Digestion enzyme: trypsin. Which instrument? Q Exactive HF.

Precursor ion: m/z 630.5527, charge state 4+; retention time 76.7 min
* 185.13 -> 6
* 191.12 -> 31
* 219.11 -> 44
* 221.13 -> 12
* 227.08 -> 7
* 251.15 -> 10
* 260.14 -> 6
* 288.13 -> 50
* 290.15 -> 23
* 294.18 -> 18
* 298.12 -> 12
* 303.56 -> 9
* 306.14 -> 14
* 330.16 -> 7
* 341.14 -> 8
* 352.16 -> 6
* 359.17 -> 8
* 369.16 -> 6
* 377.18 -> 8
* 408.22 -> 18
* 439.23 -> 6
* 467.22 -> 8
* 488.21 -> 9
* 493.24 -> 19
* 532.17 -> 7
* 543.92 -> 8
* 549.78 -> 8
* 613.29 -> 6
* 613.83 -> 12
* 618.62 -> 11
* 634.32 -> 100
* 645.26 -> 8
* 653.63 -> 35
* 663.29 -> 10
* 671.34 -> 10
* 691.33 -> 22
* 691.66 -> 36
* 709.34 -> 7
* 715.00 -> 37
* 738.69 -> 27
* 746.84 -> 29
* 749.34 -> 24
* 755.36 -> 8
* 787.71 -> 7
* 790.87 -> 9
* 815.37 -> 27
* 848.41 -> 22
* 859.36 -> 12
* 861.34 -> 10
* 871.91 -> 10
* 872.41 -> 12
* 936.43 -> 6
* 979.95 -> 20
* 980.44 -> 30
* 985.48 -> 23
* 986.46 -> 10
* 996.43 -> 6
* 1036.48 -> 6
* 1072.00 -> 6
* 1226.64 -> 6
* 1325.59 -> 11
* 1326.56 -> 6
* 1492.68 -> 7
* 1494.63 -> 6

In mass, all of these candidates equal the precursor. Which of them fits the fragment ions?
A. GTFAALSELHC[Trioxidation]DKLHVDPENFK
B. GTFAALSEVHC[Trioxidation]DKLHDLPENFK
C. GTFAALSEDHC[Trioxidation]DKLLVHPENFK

Best fit: A
The b and y ion matches total 27 for A, 15 for B and 15 for C.

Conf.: 0.90
Annotated peaks:
- 185.13: int(AL)
- 191.12: int(FA-CO)
- 219.11: int(FA)
- 251.15: int(LH)
- 288.13: b3-H2O
- 290.15: int(FAA)
- 294.18: y2
- 306.14: b3
- 330.16: int(LSE)
- 341.14: int(PEN)
- 352.16: int(HVD)
- 359.17: b4-H2O
- 377.18: b4
- 408.22: y3
- 467.22: int(SELH)
- 488.21: int(PENF)
- 493.24: y8++
- 543.92: y13+++
- 549.78: y9++
- 613.83: y10++
- 634.32: y5
- 653.63: y16+++
- 671.34: y11++
- 691.33: y17+++
- 691.66: y17+++ isotope
- 715.00: y18+++
- 738.69: y19+++
- 746.84: y12++
- 749.34: y6
- 787.71: y20+++
- 815.37: y13++
- 848.41: y7
- 871.91: y14++
- 872.41: y14++ isotope
- 936.43: y15++
- 979.95: y16++
- 985.48: y8
- 1036.48: y17++
- 1072.00: y18++
- 1226.64: y10
- 1492.68: y12